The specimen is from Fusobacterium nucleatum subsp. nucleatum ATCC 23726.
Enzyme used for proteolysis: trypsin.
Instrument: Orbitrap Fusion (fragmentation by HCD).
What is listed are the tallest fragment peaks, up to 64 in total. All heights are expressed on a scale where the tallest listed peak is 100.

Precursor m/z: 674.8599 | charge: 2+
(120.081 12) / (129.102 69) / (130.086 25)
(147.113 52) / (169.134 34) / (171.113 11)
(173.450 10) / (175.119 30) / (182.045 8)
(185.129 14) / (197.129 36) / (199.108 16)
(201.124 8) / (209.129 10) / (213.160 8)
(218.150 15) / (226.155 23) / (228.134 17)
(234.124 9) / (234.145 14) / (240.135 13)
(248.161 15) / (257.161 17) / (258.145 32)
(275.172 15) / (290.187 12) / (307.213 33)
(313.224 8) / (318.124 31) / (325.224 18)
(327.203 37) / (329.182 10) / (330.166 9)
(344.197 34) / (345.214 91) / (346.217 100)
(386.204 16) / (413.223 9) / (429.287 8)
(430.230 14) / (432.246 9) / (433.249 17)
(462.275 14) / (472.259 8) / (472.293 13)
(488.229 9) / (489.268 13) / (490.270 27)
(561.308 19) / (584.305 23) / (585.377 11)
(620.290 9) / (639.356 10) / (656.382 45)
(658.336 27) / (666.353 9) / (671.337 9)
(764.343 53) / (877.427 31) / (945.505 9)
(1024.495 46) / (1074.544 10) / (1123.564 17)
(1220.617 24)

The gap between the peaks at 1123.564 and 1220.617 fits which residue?
The gap amounts to 97.053; the matching residue is proline (P) at residue mass 97.053.

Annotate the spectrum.
147.11 y1 +K | 275.17 y2 +Q | 620.29 y5 +SEE | 764.34 y7 +SG | 877.43 y8 +I | 1024.50 y9 +F | 1123.56 y10 +V | 1220.62 y11 +P | 226.16 b2 +KP | 325.22 b3 +V | 472.29 b4 +F | 585.38 b5 +I | 945.51 b9 | 1074.54 b10 +E | 129.10 y1-18 | 130.09 y1-17 | 257.16 y2-18 | 258.15 y2-17 | 386.20 y3-18 | 209.13 b2-17 | 307.21 b3-18 | 666.35 precursor-17(2+) | 344.20 internal PVF | 120.08 F immonium

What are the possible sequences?
1. KPVFISGSEEQK | 99%

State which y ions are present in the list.
y1, y2, y5, y7, y8, y9, y10 and y11.

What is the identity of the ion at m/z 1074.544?
The identity of the m/z 1074.544 peak is b10: the first 10 residues (KPVFISGSEE), charge 1+.

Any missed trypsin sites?
No missed cleavages.

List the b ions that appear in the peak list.
b2, b3, b4, b5, b9 and b10.